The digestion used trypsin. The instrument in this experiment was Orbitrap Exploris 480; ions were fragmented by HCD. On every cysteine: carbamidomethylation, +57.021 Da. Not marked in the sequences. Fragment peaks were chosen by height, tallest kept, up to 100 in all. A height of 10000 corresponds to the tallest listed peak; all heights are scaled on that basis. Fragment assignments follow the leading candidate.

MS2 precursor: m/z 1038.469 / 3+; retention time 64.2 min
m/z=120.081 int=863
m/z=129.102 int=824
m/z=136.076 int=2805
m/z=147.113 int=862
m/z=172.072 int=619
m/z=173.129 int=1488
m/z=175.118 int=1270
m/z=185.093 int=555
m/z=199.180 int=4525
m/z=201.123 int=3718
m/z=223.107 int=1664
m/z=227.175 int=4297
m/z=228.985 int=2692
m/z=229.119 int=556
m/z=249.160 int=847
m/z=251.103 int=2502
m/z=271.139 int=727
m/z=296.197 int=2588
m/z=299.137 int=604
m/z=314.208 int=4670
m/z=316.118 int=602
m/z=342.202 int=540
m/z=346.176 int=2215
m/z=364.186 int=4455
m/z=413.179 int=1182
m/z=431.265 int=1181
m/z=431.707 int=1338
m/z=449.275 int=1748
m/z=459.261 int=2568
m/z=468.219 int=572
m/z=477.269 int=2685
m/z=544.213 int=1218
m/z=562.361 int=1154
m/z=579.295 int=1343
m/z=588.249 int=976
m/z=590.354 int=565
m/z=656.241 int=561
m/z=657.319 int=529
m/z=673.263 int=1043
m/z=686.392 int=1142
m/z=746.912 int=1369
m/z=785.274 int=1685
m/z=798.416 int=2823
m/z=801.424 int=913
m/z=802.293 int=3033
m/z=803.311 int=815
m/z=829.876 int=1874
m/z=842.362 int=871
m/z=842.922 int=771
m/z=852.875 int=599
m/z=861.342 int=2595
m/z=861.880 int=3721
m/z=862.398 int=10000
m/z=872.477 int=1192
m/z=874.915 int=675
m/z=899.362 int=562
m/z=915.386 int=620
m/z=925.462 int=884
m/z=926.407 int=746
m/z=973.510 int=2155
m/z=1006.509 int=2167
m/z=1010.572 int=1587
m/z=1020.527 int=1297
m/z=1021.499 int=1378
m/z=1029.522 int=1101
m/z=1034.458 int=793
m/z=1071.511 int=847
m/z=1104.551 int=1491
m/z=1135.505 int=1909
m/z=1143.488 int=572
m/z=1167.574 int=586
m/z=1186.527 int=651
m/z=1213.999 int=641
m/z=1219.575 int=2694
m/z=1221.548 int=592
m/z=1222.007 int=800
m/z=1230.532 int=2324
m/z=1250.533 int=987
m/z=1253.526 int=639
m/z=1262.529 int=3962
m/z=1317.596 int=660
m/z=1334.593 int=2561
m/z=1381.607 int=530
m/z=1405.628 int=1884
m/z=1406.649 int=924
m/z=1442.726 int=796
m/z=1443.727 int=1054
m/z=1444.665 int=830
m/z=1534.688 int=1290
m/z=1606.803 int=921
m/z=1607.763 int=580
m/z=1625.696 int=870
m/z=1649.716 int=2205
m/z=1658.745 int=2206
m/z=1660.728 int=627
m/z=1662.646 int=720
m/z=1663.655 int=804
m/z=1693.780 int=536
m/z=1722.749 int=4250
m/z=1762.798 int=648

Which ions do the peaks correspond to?
  120.08 imm(F)
  129.10 y1-H2O
  136.08 imm(Y)
  147.11 y1
  199.18 a2
  227.18 b2
  296.20 b3-H2O
  299.14 int(PSN)
  314.21 b3
  346.18 int(LSY-H2O)
  364.19 int(LSY)
  413.18 int(PSNN)
  431.71 y7++
  449.28 a4
  459.26 b4-H2O
  477.27 b4
  562.36 a5
  579.30 y4
  588.25 int(PPFMD)
  590.35 b5
  673.26 int(PSNNME)
  798.42 y7-CH4SO
  829.88 y15-CH4SO++
  852.88 y15-H2O++
  861.88 y15++
  926.41 y16++
  1034.46 y9
  1071.51 y10-CH4SO
  1135.51 y10
  1186.53 y11-CH4SO
  1214.00 y21++
  1230.53 y22-CH4SO++
  1250.53 y11
  1253.53 y22-H2O++
  1262.53 y22++
  1625.70 y14
  1658.75 y15-CH4SO
  1722.75 y15

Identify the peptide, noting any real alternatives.
LLSYLPSNNMEEPPFMDTGDPADREM[Oxidation]K
P(correct): 0.99

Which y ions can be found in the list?
y1, y4, y7, y9, y10, y11, y14, y15, y16, y21 and y22.

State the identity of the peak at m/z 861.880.
m/z 861.880 is y15++: the last 15 residues (PPFMDTGDPADREMK), charge 2+.

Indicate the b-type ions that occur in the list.
b2, b3, b4 and b5.

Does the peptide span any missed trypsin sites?
Missed cleavage count: 1; located after R24.